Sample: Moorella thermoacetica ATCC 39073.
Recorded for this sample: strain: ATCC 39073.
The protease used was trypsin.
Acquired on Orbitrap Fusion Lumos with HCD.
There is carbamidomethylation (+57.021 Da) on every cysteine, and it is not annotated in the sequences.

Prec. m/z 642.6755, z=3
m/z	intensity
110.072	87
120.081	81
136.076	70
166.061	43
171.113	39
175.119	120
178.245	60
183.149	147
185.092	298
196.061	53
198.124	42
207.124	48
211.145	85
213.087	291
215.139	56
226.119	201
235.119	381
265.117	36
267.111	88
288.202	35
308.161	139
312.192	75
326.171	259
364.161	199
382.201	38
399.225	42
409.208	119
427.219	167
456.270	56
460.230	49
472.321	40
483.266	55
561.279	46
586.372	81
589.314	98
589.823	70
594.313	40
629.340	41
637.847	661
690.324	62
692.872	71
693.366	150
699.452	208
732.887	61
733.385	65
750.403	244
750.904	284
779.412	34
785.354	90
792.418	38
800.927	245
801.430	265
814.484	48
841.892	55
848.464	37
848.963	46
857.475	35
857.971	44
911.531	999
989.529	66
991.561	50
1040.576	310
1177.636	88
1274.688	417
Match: DPLTPQPHEPDINALLR
Assignment confidence: very strong
Calculated monoisotopic mass: 1925.0007 Da
Share of listed intensity explained: 86%
Cleavages seen: 13 of 16
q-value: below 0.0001
Peaks accounted for: y1 (175.119), y2 (288.202), y4 (472.321), y5 (586.372), y6 (699.452), y7 (814.484), y8 (911.531), y8^2 (456.270), y9 (1040.576), y10 (1177.636), y11 (1274.688), y11^2 (637.847), y13^2 (750.403), y14^2 (800.927), y15^2 (857.475), b2 (213.087), b3 (326.171), b4 (427.219), y11-NH3^2 (629.340), y12-H2O^2 (692.872), y12-NH3^2 (693.366), y14-NH3^2 (792.418), y15-H2O^2 (848.464), y15-NH3^2 (848.963), b3-H2O (308.161), b4-H2O (409.208), a2 (185.092), a4 (399.225), internal-PL-CO (183.149), internal-PQ-CO (198.124), internal-PH-CO (207.124), internal-PL (211.145), internal-LT (215.139), internal-PQ (226.119), internal-PH (235.119), internal-HE (267.111), internal-PLT (312.192), internal-PHE (364.161), internal-PQPH (460.230), immonium H (110.072), y13^2 isotope (750.904), y14^2 isotope (801.430), y15^2 isotope (857.971)